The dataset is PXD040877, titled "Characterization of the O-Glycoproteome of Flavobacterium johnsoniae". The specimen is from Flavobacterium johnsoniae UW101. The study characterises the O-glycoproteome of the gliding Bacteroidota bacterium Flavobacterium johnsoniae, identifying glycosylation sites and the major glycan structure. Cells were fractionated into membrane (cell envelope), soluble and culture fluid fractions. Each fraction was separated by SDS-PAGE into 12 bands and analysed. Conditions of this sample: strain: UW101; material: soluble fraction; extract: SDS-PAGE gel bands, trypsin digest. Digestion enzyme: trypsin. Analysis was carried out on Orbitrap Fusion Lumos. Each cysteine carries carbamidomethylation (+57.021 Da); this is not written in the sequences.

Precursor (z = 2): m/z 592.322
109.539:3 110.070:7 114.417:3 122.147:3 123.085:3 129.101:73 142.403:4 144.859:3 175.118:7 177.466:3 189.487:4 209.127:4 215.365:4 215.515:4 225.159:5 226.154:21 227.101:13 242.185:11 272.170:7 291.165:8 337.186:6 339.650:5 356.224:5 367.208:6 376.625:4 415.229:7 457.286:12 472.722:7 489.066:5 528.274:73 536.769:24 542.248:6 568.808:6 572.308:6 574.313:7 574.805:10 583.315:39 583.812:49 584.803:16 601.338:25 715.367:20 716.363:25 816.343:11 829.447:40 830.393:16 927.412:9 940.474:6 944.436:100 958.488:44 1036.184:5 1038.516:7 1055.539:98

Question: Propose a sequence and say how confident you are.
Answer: KPEIDNSKPR [almost certain]

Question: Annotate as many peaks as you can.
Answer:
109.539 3 none
110.070 7 none
114.417 3 none
122.147 3 none
123.085 3 none
129.101 73 none
142.403 4 none
144.859 3 none
175.118 7 y1
177.466 3 none
189.487 4 none
209.127 4 b2-NH3
215.365 4 none
215.515 4 none
225.159 5 none
226.154 21 b2
227.101 13 int(PE)
242.185 11 none
272.170 7 y2
291.165 8 none
337.186 6 b3-H2O
339.650 5 none
356.224 5 none
367.208 6 none
376.625 4 none
415.229 7 y7^2
457.286 12 none
472.722 7 none
489.066 5 none
528.274 73 y9^2
536.769 24 none
542.248 6 none
568.808 6 none
572.308 6 none
574.313 7 none
574.805 10 none
583.315 39 none
583.812 49 prec-NH3^2
584.803 16 none
601.338 25 y5
715.367 20 none
716.363 25 y6
816.343 11 none
829.447 40 y7
830.393 16 none
927.412 9 none
940.474 6 y8-H2O
944.436 100 none
958.488 44 y8
1036.184 5 none
1038.516 7 y9-NH3
1055.539 98 y9